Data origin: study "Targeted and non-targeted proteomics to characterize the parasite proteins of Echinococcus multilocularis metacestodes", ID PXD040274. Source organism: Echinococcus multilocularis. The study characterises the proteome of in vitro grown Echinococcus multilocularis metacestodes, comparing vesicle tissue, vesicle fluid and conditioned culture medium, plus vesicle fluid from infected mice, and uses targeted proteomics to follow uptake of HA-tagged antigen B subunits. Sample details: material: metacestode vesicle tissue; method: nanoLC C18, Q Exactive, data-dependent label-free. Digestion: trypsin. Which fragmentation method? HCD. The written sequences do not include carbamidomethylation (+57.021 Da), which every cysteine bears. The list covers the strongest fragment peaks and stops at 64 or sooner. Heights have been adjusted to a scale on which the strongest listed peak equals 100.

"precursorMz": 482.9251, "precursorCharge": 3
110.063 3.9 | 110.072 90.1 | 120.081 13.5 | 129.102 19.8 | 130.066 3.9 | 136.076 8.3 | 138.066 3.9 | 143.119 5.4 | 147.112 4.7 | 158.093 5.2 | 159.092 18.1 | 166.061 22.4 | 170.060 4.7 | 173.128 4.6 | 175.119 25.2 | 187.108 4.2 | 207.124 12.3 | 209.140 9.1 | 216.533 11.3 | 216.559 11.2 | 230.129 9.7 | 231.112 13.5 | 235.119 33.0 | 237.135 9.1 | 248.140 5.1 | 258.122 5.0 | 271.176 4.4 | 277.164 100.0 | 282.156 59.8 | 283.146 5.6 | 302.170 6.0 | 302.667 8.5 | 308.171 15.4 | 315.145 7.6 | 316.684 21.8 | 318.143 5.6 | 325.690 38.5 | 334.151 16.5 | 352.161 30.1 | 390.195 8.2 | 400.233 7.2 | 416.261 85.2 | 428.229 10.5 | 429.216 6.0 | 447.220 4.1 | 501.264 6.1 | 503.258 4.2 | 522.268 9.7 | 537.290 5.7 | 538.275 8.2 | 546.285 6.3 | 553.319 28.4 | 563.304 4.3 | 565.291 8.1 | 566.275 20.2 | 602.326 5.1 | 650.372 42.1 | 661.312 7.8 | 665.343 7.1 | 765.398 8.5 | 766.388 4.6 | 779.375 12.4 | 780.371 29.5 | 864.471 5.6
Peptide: QFGIHVDPHGAIR (0.99)
Calculated mass: 1445.7528 Da
Error: +0.5 ppm
Cleavages seen: 7 of 12
Source protein: 1,4-alpha-glucan branching enzyme (EmuJ_000239850, A0A087W1Q2)
Position in protein: 62-74
Observed mass: 1445.753 Da
Ions assigned: {"H immonium": 110.072, "F immonium": 120.081, "y1-NH3": 158.093, "y1": 175.119, "internal PH-CO": 207.124, "internal HV-CO": 209.140, "internal PH": 235.119, "internal HV": 237.135, "a2": 248.140, "b2-H2O": 258.122, "y2-NH3": 271.176, "y5^2": 277.164, "b5-H2O^2": 283.146, "internal GIH": 308.171, "b3-H2O": 315.145, "y6^2": 325.690, "internal HVD": 352.161, "b7-H2O^2": 390.195, "y4": 416.261, "b4-H2O": 428.229, "b4-NH3": 429.216, "y9^2": 501.264, "y5": 553.319, "b5-H2O": 565.291, "b5-NH3": 566.275, "y6": 650.372, "b6-NH3": 665.343, "y7": 765.398, "b7-H2O": 779.375, "b7-NH3": 780.371, "y8": 864.471}
Another precursor seems to contribute: GKGPYVWDVEGNK, charge 3, m/z 483.58; its peaks: y1 147.112, y4 447.220, b5 503.258, y5 546.285, b6 602.326, y6 661.312